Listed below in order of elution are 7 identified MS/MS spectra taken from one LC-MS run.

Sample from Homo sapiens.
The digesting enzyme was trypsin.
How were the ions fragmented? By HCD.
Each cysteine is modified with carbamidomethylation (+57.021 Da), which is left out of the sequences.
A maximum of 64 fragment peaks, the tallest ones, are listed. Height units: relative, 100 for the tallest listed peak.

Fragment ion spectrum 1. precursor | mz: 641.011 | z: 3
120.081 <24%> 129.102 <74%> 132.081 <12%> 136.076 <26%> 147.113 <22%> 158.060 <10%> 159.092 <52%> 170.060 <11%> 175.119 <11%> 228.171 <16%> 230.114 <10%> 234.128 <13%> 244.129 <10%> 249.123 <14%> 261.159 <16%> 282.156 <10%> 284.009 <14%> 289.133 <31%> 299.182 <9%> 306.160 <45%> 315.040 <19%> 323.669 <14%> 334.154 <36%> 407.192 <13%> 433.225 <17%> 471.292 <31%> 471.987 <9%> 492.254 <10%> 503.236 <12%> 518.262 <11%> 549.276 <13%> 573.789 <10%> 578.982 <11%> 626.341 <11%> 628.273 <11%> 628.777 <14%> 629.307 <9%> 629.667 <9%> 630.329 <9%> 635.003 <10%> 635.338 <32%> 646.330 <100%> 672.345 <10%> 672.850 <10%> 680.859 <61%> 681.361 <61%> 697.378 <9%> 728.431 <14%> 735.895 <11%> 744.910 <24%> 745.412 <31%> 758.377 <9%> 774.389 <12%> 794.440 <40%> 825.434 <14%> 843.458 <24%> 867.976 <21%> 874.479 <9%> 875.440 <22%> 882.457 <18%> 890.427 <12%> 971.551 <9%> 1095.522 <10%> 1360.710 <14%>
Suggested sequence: WFVKPYEKDEKPINK
Posterior probability: 99%
Peak assignments:
y1: 147.113
y2: 261.159
y4: 471.292
y6: 728.431
y7: 843.458
y8: 971.551
y11: 1360.710
y11^2: 680.859
y12^2: 744.910
y13^2: 794.440
y14^2: 867.976
y14^3: 578.982
b2: 334.154
b3: 433.225
y1-18: 129.102
y2-17: 244.129
y11-17^2: 672.345
y12-18^2: 735.895
a2: 306.160
precursor-18^3: 635.003
precursor-17^3: 635.338
int(VK): 228.171
int(KPYE): 518.262
imm F: 120.081
imm Y: 136.076
imm W: 159.092
y11-17^2+i: 672.850
y11^2+i: 681.361
y12^2+i: 745.412

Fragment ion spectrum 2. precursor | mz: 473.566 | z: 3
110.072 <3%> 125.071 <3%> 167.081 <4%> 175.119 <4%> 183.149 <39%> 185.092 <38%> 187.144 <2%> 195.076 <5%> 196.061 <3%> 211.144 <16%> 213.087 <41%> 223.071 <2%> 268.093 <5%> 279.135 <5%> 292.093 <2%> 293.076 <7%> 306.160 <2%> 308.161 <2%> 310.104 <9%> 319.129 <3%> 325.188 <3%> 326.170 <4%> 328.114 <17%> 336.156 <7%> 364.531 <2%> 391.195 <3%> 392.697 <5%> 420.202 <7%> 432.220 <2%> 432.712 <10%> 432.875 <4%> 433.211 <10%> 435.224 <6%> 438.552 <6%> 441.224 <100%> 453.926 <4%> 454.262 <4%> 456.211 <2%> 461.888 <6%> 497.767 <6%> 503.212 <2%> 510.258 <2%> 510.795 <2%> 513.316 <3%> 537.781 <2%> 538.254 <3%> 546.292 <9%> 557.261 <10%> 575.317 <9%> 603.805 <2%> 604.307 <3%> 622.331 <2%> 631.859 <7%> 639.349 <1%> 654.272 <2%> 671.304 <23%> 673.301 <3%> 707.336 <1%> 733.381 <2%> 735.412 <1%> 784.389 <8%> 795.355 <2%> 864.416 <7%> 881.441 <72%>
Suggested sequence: DPDPIPLNHNMR
Posterior probability: 99%
Peak assignments:
y1: 175.119
y2: 306.160
y3: 420.202
y4: 557.261
y4^2: 279.135
y5: 671.304
y5^2: 336.156
y6: 784.389
y6^2: 392.697
y7: 881.441
y7^2: 441.224
y8^2: 497.767
y9^2: 546.292
y9^3: 364.531
y10^2: 603.805
y11^3: 435.224
b2: 213.087
b3: 328.114
b5: 538.254
y5-17: 654.272
y7-17: 864.416
y7-17^2: 432.712
y9-17^2: 537.781
b2-18: 195.076
b3-18: 310.104
a2: 185.092
a5: 510.258
int(PI-28): 183.149
int(PI): 211.144
int(PLN): 325.188
int(DPI): 326.170
imm H: 110.072
y7-17^2+i: 433.211
y10^2+i: 604.307

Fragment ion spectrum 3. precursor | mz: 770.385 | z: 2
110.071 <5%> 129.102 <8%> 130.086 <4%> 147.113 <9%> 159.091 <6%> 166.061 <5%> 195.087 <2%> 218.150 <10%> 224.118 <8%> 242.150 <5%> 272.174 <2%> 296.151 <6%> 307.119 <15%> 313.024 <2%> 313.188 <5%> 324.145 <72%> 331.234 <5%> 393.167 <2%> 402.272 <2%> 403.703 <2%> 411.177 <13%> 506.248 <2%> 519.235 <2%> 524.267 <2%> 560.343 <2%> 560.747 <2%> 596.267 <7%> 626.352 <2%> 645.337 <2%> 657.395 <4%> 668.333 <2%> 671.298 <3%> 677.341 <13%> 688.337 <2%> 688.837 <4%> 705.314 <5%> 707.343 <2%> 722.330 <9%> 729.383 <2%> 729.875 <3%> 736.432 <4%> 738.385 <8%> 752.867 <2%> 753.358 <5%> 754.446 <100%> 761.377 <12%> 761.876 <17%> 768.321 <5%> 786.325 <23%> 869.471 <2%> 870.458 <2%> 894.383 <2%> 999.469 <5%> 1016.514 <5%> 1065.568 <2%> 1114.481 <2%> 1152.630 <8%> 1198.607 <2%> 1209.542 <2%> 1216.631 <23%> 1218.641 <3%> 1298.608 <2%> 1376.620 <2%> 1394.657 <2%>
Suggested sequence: WHSLM[Oxidation]DPPGTALAK
Posterior probability: 99%
Peak assignments:
y1: 147.113
y2: 218.150
y3: 331.234
y4: 402.272
y6: 560.343
y7: 657.395
y8: 754.446
y9: 869.471
y10: 1016.514
y12: 1216.631
y13^2: 677.341
b2: 324.145
b3: 411.177
b4: 524.267
b5: 671.298
b6: 786.325
b9^2: 519.235
b11: 1209.542
y1-18: 129.102
y1-17: 130.086
y8-18: 736.432
y12-64: 1152.630
y12-18: 1198.607
y13-18^2: 668.333
b3-18: 393.167
b4-18: 506.248
b6-64: 722.330
b6-18: 768.321
b10-18^2: 560.747
b11-18^2: 596.267
b13-18^2: 688.337
a2: 296.151
precursor-64^2: 738.385
precursor-18^2: 761.377
precursor-17^2: 761.876
imm H: 110.071
imm W: 159.091

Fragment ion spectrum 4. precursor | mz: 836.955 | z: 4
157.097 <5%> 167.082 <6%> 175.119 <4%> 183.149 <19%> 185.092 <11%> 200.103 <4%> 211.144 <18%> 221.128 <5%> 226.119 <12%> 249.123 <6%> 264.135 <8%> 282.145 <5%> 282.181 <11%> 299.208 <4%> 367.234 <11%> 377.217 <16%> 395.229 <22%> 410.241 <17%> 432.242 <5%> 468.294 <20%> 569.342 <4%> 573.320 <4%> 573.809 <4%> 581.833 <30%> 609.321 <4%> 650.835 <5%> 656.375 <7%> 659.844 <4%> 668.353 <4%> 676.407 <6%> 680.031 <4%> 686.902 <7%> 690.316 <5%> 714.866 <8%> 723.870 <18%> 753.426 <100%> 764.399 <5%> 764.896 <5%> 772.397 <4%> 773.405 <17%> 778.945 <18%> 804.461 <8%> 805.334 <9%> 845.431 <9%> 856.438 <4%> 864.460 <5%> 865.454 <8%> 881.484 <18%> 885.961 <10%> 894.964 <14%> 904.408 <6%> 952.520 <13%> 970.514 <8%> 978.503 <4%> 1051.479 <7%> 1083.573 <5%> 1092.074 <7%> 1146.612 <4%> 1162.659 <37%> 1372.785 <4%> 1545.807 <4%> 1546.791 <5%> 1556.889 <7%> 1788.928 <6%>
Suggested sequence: GSVPSPSPRPQALDATQVPSPLPLAQPSTPPVR
Posterior probability: 90%
Peak assignments:
y1: 175.119
y4: 468.294
y5: 569.342
y6: 656.375
y7: 753.426
y7^2: 377.217
y8: 881.484
y9: 952.520
y11: 1162.659
y11^2: 581.833
y13: 1372.785
y13^2: 686.902
y15: 1556.889
y15^2: 778.945
b9: 865.454
b17^2: 845.431
b18: 1788.928
b18^2: 894.964
b22^2: 1092.074
y8-17: 864.460
y8-18^2: 432.242
y11-17^2: 573.320
b3-18: 226.119
b16-18^2: 772.397
b18-18^2: 885.961
b20-17^2: 978.503
b22-17^2: 1083.573
int(PS-28): 157.097
int(PS-18): 167.082
int(PL-28): 183.149
int(PS): 185.092
int(QA): 200.103
int(PL): 211.144
int(PSP-18): 264.135
int(PSP): 282.145
int(PLA): 282.181
int(PSPL): 395.229
int(PQAL): 410.241

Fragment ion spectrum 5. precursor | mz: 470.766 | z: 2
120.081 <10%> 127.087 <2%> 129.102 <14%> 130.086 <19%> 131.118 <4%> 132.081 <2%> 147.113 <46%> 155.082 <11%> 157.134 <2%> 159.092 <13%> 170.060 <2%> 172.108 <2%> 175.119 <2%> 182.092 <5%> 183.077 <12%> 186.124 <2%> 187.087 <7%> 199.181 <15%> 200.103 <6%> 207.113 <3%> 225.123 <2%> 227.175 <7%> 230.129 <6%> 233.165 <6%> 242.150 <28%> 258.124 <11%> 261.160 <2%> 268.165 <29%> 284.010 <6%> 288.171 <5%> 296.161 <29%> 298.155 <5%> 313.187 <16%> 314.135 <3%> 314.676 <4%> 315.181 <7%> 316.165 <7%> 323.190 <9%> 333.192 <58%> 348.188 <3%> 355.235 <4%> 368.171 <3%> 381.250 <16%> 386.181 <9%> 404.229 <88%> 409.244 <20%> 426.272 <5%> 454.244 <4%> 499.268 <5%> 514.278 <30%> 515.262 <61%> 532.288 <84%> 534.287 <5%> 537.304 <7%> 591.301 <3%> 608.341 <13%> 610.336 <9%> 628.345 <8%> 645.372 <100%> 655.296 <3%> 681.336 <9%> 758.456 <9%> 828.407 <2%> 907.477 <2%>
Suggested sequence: [Gln->pyro-Glu]-QAILQAWK
Posterior probability: 99%
Peak assignments:
y1: 147.113
y2: 333.192
y3: 404.229
y4: 532.288
y5: 645.372
y5^2: 323.190
y6: 758.456
b2: 183.077
b3: 296.161
b4: 409.244
b5: 537.304
b6: 608.341
y1-18: 129.102
y1-17: 130.086
y2-18: 315.181
y2-17: 316.165
y4-18: 514.278
y4-17: 515.262
y5-17: 628.345
y5-17^2: 314.676
a2: 155.082
a3: 268.165
a4: 381.250
int(QA-28): 172.108
int(IL-28): 199.181
int(QA): 200.103
int(IL): 227.175
int(AW-28): 230.129
int(LQ): 242.150
int(AW): 258.124
int(LQA): 313.187
int(ILQ): 355.235
int(QAW): 386.181
int(AILQ): 426.272
int(LQAW): 499.268
imm W: 159.092

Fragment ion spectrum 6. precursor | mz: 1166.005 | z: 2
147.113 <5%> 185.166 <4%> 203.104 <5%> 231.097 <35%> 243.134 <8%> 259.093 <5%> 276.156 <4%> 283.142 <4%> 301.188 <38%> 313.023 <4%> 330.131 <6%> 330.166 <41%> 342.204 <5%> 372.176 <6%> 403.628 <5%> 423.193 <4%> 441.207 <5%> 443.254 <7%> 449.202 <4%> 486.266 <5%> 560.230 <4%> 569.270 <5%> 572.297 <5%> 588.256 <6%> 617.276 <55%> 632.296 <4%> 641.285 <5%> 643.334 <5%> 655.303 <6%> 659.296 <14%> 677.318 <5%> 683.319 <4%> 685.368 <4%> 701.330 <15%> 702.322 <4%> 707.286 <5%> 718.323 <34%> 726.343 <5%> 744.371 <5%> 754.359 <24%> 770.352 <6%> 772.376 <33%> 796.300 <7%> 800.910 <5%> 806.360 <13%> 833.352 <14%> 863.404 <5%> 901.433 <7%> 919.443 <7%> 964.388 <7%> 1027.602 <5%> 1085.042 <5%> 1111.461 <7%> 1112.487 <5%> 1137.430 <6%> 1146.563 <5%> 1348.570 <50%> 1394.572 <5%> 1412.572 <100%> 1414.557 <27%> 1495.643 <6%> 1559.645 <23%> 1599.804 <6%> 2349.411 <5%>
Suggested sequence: TEVIEEAFPGM[Oxidation]FMDTPEDEK
Posterior probability: 99%
Peak assignments:
y1: 147.113
y2: 276.156
y5: 617.276
y6: 718.323
y7: 833.352
y8: 964.388
y9: 1111.461
y12: 1412.572
y13: 1559.645
b2: 231.097
b3: 330.166
b4: 443.254
b5: 572.297
b6: 701.330
b7: 772.376
b8: 919.443
y12-64: 1348.570
y12-18: 1394.572
y13-64: 1495.643
b6-18: 683.319
b7-18: 754.359
b8-18: 901.433
a2: 203.104
int(IE): 243.134
int(EE): 259.093
int(EEA): 330.131
int(EVI): 342.204
int(IEE): 372.176

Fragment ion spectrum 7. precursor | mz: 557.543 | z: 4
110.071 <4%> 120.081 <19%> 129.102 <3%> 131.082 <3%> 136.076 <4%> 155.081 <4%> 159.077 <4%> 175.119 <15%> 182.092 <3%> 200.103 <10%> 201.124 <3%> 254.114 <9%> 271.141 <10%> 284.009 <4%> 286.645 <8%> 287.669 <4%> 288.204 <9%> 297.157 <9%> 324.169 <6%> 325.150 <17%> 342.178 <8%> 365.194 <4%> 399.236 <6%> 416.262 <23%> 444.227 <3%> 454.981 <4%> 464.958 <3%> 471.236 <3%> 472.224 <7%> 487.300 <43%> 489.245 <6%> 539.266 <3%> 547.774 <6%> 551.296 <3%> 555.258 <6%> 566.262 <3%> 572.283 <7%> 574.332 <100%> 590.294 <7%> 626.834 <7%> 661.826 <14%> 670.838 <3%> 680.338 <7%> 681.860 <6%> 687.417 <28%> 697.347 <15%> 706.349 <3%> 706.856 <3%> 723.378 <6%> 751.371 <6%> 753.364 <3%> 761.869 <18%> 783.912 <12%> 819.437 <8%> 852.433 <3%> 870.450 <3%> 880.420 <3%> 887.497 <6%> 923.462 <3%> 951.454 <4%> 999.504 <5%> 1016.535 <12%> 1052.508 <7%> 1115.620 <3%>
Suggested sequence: QAAAFTASVQHVEAELSAQIR
Posterior probability: 99%
Peak assignments:
y1: 175.119
y2: 288.204
y3: 416.262
y4: 487.300
y5: 574.332
y5^2: 287.669
y6: 687.417
y8: 887.497
y9: 1016.535
y11^2: 626.834
y14^2: 783.912
y15^2: 819.437
b2: 200.103
b3: 271.141
b4: 342.178
b5: 489.245
b6: 590.294
b13^2: 670.838
b14^2: 706.349
y3-17: 399.236
y9-17: 999.504
y12-18^2: 681.860
b2-18: 182.092
b3-17: 254.114
b4-18: 324.169
b4-17: 325.150
b5-18: 471.236
b5-17: 472.224
b6-18: 572.283
b11-18^2: 547.774
b13-18^2: 661.826
b14-18^2: 697.347
b15-18^2: 761.869
int(AS-28): 131.082
int(AS): 159.077
int(LS): 201.124
int(VQH): 365.194
imm H: 110.071
imm F: 120.081
b14^2+i: 706.856